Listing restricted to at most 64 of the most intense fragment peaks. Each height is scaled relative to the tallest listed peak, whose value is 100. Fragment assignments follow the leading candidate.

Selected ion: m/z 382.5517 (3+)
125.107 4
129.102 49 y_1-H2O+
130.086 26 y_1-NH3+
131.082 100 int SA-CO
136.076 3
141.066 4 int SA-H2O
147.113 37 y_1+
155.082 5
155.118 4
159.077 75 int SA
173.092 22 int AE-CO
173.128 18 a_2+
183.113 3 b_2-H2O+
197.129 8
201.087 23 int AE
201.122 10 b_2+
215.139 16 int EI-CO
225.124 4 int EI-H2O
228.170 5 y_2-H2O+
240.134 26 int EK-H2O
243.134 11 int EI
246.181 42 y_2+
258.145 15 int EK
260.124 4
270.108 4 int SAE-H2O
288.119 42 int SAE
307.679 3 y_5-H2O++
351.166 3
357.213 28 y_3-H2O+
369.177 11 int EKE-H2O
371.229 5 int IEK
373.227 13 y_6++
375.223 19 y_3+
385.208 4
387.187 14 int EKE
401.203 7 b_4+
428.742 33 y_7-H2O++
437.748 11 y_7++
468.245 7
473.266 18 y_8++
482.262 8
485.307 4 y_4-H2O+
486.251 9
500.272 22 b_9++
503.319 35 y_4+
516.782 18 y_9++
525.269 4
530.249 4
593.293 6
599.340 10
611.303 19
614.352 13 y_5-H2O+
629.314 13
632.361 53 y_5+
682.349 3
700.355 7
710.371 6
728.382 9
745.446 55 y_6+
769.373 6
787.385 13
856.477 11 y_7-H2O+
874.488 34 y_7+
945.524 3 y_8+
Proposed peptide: LSAEIEKEVK
Posterior probability: 99%
Chemical formula: C50H88N12O18
Error: -0.6 ppm
Matched intensity: 85%
Bond coverage: 9 of 9

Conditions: Conditions of this sample: run type: standard. MS/MS fragmentation: HCD. Sample: chemically synthesised peptides.